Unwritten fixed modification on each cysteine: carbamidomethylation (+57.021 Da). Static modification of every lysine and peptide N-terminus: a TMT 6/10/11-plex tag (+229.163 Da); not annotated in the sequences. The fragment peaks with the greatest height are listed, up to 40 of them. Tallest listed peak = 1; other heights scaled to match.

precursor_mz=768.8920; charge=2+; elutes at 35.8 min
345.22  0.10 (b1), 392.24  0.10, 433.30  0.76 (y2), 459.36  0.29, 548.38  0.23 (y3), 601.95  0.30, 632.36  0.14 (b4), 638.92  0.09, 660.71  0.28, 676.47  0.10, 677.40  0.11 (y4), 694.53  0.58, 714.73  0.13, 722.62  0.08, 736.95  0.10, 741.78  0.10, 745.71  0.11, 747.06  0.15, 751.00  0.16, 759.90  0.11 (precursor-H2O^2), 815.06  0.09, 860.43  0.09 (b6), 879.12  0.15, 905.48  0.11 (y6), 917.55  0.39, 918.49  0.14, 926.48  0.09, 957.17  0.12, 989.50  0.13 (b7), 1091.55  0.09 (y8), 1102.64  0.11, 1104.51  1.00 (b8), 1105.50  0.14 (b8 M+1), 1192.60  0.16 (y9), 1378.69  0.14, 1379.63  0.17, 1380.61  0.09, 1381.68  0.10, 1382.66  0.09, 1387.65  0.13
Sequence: DTGEEVEDGK (prob. 0.99)
Molecular formula: C58[13C]8H107N13[15N]2O26
Monoisotopic mass: 1535.7721 Da
Bonds covered: 6 of 9
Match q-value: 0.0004
Protein: High mobility group nucleosome-binding domain-containing protein 5 (Hmgn5, Q9JL35)
Position in protein: 143-152
Taxon: Mus musculus
Precursor neutral mass: 1535.769 Da
Residues whose order the peaks leave open: G3-E4, E5-V6, G9-K10

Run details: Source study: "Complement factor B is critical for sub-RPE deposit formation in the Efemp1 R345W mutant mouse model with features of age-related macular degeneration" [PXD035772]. The sample analysed here came from Mus musculus. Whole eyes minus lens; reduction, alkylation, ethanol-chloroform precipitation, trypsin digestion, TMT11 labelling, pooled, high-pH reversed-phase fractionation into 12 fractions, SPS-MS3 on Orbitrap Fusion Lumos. Proteins were digested with trypsin. The measurements used Orbitrap Fusion Lumos as the mass spectrometer and CID for fragmentation. MS2 resolution: low (0.5 m/z tolerance).